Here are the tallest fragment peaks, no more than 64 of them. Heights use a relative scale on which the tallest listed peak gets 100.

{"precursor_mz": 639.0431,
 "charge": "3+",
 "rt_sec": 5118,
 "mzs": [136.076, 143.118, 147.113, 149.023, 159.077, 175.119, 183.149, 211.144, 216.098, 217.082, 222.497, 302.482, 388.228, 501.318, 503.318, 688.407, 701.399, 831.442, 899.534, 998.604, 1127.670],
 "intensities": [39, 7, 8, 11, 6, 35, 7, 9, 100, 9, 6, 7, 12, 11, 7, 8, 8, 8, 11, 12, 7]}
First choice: TNIPLIHQVVVAQ(+0.98)LAAAR (good, 85%)
Modified residues: deamidation on Q13
Elemental formula: C86H147N25O24
Calculated monoisotopic mass: 1914.1051 Da
Precursor mass error: +1.2 ppm
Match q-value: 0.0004
Order not shown by the fragments: T1-N2, I3-Q8, A12-Q13
Fragment annotation:
b2+	216.098
y1+	175.119
y10+	998.604
y4+	388.228
y9+	899.534
y5+	501.318
int(IP)	211.144
y7+	701.399
int(IP-CO)	183.149

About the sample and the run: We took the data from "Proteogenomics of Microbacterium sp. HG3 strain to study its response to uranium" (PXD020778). In terms of species, the sample is from Microbacterium sp. Conditions of this sample: strain: HG3. The sample was digested using trypsin. Recorded on Q Exactive HF.